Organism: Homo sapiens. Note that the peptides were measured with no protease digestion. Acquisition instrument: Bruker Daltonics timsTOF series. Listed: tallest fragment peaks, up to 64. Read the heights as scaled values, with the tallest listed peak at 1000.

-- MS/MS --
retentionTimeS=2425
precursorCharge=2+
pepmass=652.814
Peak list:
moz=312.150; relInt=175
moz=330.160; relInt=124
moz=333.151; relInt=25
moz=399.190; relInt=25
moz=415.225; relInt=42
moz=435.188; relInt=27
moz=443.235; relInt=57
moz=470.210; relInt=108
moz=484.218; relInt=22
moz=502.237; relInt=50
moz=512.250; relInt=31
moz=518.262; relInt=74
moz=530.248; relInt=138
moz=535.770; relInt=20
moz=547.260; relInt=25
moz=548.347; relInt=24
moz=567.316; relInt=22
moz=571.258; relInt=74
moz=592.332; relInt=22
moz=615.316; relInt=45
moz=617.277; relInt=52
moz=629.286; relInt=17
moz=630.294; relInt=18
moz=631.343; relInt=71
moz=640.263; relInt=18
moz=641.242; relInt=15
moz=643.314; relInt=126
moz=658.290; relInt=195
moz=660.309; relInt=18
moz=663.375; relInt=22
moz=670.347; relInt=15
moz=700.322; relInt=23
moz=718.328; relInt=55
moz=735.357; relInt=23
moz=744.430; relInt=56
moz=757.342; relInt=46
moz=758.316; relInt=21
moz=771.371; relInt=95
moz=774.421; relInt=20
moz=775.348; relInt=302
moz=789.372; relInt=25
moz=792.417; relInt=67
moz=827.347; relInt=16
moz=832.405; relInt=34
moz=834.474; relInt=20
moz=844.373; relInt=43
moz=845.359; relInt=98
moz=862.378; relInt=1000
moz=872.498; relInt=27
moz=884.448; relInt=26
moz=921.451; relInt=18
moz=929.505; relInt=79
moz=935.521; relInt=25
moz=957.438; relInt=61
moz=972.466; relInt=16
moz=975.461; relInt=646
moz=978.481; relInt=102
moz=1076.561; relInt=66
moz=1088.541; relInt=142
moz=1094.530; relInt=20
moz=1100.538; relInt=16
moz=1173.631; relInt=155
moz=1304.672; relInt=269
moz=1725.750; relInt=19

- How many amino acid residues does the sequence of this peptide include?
  11 residues long.

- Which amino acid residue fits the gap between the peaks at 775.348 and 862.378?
  The gap comes to 87.030. The residue that fits is serine (S), residue mass 87.032.

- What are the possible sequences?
  DTIISGTFHQW - secure, 99%

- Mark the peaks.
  [(862.378, "y7"), (975.461, "y8"), (775.348, "y6"), (312.150, "b3-H2O"), (1088.541, "y9"), (330.160, "b3"), (470.210, "y3"), (845.359, "y7-NH3"), (957.438, "y8-H2O"), (443.235, "b4"), (718.328, "y5"), (617.277, "y4"), (757.342, "y6-H2O"), (844.373, "y7-H2O"), (333.151, "y2"), (700.322, "y5-H2O"), (758.316, "y6-NH3"), (535.770, "y9-H2O++"), (972.466, "b9"), (1100.538, "b10"), (670.347, "b7-H2O")]

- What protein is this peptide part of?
  Sigma non-opioid intracellular receptor 1 (SIGMAR1, Q99720), residues 126 to 136.

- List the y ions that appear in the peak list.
  y2, y3, y4, y5, y6, y7, y8 and y9.